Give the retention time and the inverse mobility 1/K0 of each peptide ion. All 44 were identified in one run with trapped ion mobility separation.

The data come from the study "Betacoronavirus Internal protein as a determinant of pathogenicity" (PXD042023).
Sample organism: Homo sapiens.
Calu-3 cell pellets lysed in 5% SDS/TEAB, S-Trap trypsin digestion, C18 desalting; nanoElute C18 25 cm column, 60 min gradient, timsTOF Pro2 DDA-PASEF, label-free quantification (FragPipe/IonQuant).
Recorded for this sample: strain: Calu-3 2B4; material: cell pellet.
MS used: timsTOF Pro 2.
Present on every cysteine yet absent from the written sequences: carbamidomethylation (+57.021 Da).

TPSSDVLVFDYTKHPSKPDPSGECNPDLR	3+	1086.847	33.5	1.161
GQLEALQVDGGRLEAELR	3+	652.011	40.6	0.855
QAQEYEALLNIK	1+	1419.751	39.5	1.537
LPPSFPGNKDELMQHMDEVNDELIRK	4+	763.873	40.5	0.993
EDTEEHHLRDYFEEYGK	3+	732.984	30.4	0.914
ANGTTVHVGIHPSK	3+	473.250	12.7	0.775
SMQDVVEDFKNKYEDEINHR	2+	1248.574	40.4	1.290
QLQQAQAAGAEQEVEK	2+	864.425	19.7	1.056
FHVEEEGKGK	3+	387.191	7.3	0.711
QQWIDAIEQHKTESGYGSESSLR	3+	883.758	33.4	1.015
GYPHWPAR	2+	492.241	19.5	0.827
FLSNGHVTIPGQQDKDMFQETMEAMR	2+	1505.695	42.3	1.421
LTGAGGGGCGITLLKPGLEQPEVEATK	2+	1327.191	38.8	1.508
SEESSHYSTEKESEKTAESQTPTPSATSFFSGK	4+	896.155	27.1	0.976
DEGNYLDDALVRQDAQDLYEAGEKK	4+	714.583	41.6	0.932
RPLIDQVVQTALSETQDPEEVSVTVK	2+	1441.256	49.8	1.421
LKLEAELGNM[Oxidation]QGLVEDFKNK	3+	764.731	37.4	1.035
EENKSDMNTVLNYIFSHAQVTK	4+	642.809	48.0	0.895
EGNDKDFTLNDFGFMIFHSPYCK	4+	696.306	50.0	0.968
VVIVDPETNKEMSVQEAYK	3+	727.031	33.5	0.955
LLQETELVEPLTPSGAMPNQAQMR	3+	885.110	44.5	1.007
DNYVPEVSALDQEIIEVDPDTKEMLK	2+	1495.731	51.2	1.419
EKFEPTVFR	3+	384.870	25.8	0.753
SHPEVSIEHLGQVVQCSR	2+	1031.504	30.8	1.238
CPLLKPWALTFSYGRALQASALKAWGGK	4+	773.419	50.2	1.027
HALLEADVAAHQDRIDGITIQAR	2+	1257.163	34.9	1.431
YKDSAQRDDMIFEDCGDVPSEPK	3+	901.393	30.8	0.980
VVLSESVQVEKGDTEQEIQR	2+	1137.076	28.9	1.269
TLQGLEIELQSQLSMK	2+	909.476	50.3	1.138
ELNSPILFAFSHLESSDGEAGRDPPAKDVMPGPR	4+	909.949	46.4	1.089
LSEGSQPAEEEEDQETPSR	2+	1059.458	18.9	1.135
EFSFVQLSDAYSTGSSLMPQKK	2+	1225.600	45.6	1.452
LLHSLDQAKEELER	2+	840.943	28.4	1.147
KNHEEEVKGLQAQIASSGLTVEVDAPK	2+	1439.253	35.8	1.395
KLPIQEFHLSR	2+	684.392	29.9	0.981
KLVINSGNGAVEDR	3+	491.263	18.2	0.764
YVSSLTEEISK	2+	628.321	29.0	0.947
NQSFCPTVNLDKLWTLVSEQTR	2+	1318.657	52.4	1.324
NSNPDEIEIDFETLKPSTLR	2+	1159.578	44.0	1.343
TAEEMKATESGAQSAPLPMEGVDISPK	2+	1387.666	37.5	1.428
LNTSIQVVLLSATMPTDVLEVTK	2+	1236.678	55.1	1.343
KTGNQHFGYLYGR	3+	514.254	17.7	0.825
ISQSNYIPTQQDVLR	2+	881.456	35.0	1.100
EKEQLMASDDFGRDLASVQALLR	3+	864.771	48.4	1.000